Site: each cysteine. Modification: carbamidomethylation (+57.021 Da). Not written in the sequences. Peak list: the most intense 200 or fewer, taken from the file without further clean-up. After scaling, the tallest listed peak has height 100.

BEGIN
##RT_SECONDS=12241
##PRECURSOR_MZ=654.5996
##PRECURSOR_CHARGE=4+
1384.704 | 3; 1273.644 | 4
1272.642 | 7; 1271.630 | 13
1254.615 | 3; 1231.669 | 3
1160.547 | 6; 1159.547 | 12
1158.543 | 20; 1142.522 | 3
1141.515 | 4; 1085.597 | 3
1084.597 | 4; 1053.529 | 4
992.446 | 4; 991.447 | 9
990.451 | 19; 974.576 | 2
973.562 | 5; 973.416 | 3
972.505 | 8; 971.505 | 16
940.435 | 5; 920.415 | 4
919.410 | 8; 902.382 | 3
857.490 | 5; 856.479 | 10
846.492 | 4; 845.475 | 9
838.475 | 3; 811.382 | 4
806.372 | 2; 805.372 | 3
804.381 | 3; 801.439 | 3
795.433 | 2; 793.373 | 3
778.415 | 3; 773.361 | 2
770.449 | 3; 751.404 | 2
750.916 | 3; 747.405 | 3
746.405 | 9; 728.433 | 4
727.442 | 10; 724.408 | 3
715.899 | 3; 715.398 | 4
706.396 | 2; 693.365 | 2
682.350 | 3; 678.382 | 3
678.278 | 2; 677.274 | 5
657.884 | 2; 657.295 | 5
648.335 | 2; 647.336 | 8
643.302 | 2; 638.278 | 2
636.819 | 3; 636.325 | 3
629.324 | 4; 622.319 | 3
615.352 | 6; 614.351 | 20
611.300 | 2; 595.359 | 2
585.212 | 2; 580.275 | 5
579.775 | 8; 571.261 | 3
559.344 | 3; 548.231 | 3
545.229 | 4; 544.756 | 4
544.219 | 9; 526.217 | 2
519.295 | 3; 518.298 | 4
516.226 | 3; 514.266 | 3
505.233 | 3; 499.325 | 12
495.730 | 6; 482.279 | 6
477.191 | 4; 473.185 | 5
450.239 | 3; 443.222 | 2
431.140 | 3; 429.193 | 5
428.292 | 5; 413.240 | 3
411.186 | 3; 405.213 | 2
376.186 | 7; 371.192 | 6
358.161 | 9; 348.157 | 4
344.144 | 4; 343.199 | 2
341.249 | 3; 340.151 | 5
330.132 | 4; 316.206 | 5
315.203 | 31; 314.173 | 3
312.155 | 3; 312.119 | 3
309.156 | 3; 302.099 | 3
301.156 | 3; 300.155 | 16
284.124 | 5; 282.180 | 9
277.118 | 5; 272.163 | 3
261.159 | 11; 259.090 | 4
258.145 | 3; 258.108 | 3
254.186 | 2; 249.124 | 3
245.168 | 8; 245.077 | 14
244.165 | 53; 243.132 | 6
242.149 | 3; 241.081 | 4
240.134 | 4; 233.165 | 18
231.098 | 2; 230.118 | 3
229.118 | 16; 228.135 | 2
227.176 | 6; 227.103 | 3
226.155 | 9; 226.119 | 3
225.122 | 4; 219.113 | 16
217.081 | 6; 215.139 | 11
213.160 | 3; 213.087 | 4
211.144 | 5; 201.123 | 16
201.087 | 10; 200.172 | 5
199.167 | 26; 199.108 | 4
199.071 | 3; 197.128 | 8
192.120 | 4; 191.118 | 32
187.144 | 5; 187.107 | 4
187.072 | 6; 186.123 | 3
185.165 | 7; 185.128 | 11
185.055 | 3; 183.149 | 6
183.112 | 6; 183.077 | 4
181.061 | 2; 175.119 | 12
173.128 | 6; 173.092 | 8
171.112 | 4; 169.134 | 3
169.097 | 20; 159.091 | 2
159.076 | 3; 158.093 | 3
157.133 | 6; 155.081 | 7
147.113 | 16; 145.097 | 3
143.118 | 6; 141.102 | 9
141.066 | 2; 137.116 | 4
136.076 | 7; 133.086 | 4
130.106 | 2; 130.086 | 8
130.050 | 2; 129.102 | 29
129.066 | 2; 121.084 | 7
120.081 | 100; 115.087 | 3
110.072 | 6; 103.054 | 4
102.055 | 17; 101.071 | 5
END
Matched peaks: immonium F = 120.081, y2 = 244.165, a2 = 191.118, y3 = 315.203, y1-H2O = 129.102, y6 = 614.351, internal AP = 169.097, b11 = 1158.543, b9 = 990.451, internal IF-CO = 233.165, immonium E = 102.055, internal LDA = 300.155, y9 = 971.505, internal ID = 229.118, b2 = 219.113, y1 = 147.113, internal ID-CO = 201.123, internal DE = 245.077, b12 = 1271.630, y5 = 499.325, b11 M+1 = 1159.547, internal AI = 185.128, internal IF = 261.159, internal EL-CO = 215.139, internal EA = 201.087, y8 = 856.479, y7 = 727.442, internal PAI = 282.180, internal AP-CO = 141.102, y2-H2O = 226.155, internal IDE = 358.161, b9 M+1 = 991.447, y1-NH3 = 130.086, y9 M+1 = 972.505, b8 = 919.410, y2 M+1 = 245.168, b11++ = 579.775, internal EA-CO = 173.092, b12 M+1 = 1272.642, immonium F M+1 = 121.084, internal FID = 376.186, internal DE-CO = 217.081, y6 M+1 = 615.352, internal DAIA = 371.192, internal AI-CO = 157.133, internal DA = 187.072, b11 M+2 = 1160.547, internal EL = 243.132, internal II = 227.176, b9++ = 495.730, internal IDE-H2O = 340.151, b6 = 677.274, internal FE = 277.118, y3 M+1 = 316.206, b11++ M+1 = 580.275, y8 M+1 = 857.490, internal DELD = 473.185, y4 = 428.292, y10 = 1084.597, internal EA-H2O = 183.077, b3 = 348.157, internal APA = 240.134, internal EEA = 330.132, b11-NH3 = 1141.515, b12 M+2 = 1273.644, internal EL-H2O = 225.122, b9 M+2 = 992.446, a2 M+1 = 192.120, b8 M+1 = 920.415, b11-NH3++ = 571.261, b7 = 805.372, b5 = 548.231, y11 = 1231.669, internal EEA-H2O = 312.119, internal DA-CO = 159.076, y8-H2O = 838.475, y10 M+1 = 1085.597, b8-NH3 = 902.382, internal EK = 258.145, b11-NH3 M+1 = 1142.522, internal FE-CO = 249.124, internal LDAI = 413.240, b13 = 1384.704, internal LDA M+1 = 301.156, internal FIDE = 505.233, b7 M+1 = 806.372, b6 M+1 = 678.278, internal AEKN = 443.222, y1-H2O M+1 = 130.106
Peptide candidates:
#1 AFEEAEKNAPAIIFIDELDAIAPK | 99%
Mods: none
Formula: C120H187N27O38
Error: +6.2 ppm
Backbone bonds with an ion: 20 of 23
Protein match: Transitional endoplasmic reticulum ATPase (VCP, P55072)
Residues the ladder does not order: A1-F2, E4-A5, P10-A11

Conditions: The origin of the sample is Homo sapiens. Cleaved with trypsin. Fragmentation technique: HCD.